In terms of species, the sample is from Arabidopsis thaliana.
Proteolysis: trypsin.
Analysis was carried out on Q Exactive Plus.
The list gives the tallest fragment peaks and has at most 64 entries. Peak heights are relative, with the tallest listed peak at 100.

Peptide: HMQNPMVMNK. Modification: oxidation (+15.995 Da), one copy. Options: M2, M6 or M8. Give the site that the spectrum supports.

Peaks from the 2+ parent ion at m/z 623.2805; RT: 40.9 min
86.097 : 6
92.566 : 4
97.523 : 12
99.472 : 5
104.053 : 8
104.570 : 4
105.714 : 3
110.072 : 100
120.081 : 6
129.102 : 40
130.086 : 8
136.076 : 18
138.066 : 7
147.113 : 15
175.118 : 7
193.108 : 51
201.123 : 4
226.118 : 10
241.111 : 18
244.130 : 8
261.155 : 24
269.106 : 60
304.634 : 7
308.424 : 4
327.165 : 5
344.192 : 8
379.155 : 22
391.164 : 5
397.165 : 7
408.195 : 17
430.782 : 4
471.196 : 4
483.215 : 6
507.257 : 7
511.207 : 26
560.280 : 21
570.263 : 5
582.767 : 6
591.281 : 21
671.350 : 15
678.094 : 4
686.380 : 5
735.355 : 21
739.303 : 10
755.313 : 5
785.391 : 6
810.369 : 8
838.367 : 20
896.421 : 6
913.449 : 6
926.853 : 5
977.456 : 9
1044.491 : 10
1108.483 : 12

The modification sits at M8, so the peptide is HMQNPMVM[+15.9949]NK. The ions y3 at 408.195, b6 at 739.303 and b7 at 838.367 fit M8 and not M6. The signal assigned to b2 at 269.106, b4 at 511.207 and y6 at 735.355 is compatible with M8 and not with M2.

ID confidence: 0.99
Fragment annotation: 104.05 -> imm M, 110.07 -> imm H, 129.10 -> y1-H2O, 130.09 -> y1-NH3, 147.11 -> y1, 241.11 -> a2, 244.13 -> y2-NH3, 261.16 -> y2, 269.11 -> b2, 304.63 -> b5++, 344.19 -> y3-CH4SO, 379.16 -> b3-H2O, 391.16 -> y3-NH3, 397.17 -> b3, 408.20 -> y3, 483.22 -> a4, 507.26 -> y4, 511.21 -> b4, 591.28 -> prec-CH4SO++, 735.36 -> y6, 739.30 -> b6, 838.37 -> b7, 977.46 -> y8, 1044.49 -> y9-CH4SO, 1108.48 -> y9